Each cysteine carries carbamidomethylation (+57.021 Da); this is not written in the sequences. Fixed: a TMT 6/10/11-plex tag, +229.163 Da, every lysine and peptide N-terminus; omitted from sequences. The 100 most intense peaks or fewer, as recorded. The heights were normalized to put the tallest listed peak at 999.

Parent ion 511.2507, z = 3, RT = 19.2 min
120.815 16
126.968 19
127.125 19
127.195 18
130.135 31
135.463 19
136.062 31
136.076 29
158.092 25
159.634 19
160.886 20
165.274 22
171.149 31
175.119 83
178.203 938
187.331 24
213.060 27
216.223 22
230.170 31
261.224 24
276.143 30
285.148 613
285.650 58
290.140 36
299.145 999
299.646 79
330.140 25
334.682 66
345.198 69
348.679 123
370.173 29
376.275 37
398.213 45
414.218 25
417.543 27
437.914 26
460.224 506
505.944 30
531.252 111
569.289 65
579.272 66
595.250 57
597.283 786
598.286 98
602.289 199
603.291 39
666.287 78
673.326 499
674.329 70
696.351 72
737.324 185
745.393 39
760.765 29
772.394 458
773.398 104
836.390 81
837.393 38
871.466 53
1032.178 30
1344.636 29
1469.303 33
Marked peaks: y1 +R (175.119); y5 (595.250); y6 +A (666.287); y7 +A (737.324); y8 +V (836.390); b1 +D (345.198); b2 +N(deam) (460.224); b3 +H (597.283); b3++ (299.145); b4 +V (696.351); b4++ (348.679); b5++ +V (398.213); y1-NH3 (158.092); y5-CH4SO (531.252); y6-CH4SO (602.289); y7-CH4SO (673.326); y8-CH4SO (772.394); y9-CH4SO (871.466); b3-H2O (579.272); b3-H2O++ (290.140); a3 (569.289); tag ion (230.170); reporter (127.125); reporter (130.135); b3++ M+1 (299.646); b3 M+1 (598.286); y6-CH4SO M+1 (603.291); y7-CH4SO M+1 (674.329); y8-CH4SO M+1 (773.398); y8 M+1 (837.393)
Interpretation: DN(deam)HVVAAGSM(ox)ER, 99%
Formula: C59[13C]4H103N18[15N]O23S | Theoretical neutral mass: 1530.7299 Da | Error: +0.2 ppm | Matched intensity: 68% | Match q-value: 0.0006 | Protein match: Nicotinate-nucleotide pyrophosphorylase [carboxylating] (Qprt, Q91X91) | Location: 172-183 | Taxon: Mus musculus | Observed mass: 1530.730 Da | Residues whose order the peaks leave open: G8-E11

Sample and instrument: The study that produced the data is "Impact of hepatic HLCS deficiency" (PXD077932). The sample was sourced from Mus musculus. Conditions of this sample: run type: fraction series; material: liver; genotype: Hlcs floxed; time: 24 h fasted; tmt mix: eGFP-injected control and iCre-injected Hlcs liver knockout; fraction: 17. Proteins were subjected to digestion with trypsin. Instrument and fragmentation method: Orbitrap Fusion Lumos, HCD.